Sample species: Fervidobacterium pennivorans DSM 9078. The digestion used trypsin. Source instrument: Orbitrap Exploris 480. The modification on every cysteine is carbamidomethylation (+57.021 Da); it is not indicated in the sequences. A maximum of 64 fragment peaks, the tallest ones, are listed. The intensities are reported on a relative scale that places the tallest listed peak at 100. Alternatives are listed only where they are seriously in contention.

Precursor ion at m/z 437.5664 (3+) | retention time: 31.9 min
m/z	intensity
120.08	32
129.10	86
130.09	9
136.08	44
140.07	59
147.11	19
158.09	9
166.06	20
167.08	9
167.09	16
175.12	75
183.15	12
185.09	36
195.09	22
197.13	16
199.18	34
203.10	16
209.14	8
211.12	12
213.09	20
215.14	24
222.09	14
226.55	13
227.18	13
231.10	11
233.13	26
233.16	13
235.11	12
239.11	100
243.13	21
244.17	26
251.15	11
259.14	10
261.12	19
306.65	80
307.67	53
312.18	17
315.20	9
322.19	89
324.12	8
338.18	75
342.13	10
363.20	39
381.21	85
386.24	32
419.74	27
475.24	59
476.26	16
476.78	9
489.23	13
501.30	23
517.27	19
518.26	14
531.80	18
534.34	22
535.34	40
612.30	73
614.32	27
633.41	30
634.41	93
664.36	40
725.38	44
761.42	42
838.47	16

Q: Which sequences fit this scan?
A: ETELIIHYHR (99%)

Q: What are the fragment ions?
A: 136.08 -> immonium Y, 158.09 -> y1-NH3, 175.12 -> y1, 203.10 -> a2, 213.09 -> b2-H2O, 231.10 -> b2, 306.65 -> y4++, 312.18 -> y2, 342.13 -> b3-H2O, 363.20 -> y5++, 419.74 -> y6++, 475.24 -> y3, 531.80 -> y8-H2O++, 612.30 -> y4, 725.38 -> y5, 838.47 -> y6

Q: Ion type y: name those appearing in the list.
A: y1, y2, y3, y4, y5 and y6.

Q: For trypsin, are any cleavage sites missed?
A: No, none.

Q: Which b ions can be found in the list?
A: b2.